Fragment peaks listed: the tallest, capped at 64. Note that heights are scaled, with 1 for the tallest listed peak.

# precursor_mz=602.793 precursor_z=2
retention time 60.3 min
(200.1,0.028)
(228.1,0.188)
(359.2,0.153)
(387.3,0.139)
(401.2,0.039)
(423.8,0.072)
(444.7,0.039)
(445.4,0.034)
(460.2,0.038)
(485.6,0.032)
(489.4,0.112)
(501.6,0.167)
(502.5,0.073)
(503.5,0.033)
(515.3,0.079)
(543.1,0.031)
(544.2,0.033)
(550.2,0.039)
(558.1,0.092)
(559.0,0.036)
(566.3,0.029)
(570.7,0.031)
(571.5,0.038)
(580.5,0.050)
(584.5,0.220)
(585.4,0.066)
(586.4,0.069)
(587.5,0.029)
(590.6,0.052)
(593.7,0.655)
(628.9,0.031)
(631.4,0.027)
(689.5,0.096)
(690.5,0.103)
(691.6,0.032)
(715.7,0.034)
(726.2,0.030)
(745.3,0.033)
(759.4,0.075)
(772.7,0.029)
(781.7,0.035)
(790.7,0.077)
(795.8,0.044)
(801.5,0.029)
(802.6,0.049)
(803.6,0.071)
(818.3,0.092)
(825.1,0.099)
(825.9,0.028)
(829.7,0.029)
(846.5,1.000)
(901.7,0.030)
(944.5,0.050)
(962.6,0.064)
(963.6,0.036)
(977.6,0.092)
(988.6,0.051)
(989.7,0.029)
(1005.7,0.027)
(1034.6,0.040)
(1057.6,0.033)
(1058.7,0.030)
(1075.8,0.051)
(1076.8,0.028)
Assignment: [Carbamidomethyl]-IGMPYAQPDR (prob. 85%)
PTMs: carbamidomethylation on the N-terminus
Calculated mass: 1203.5706 Da
Backbone bonds with an ion: 6 of 9
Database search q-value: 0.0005
Residues the ladder does not order: P4-Y5, P8-R10
Annotated peaks:
846.5,y7
593.7,precursor-H2O 2+
228.1,b2
359.2,b3
387.3,y3
489.4,y8 2+
690.5,b6
977.6,y8
818.3,b7
515.3,y4
423.8,y7 2+
586.4,y5
1034.6,y9
691.6,b6 iso1
801.5,b7-NH3
587.5,y5 iso1
200.1,a2

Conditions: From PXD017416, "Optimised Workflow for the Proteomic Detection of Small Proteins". Taxonomy: Bacillus subtilis subsp. subtilis str. 168. The sample: strain: 168 trp+; material: cells; extract: trypsin digest; method: LTQ Orbitrap Elite, CID. The protein sample was treated with trypsin for digestion. For these spectra the fragmentation method was CID. Fragments were measured at unit resolution, so match them within 0.5 m/z.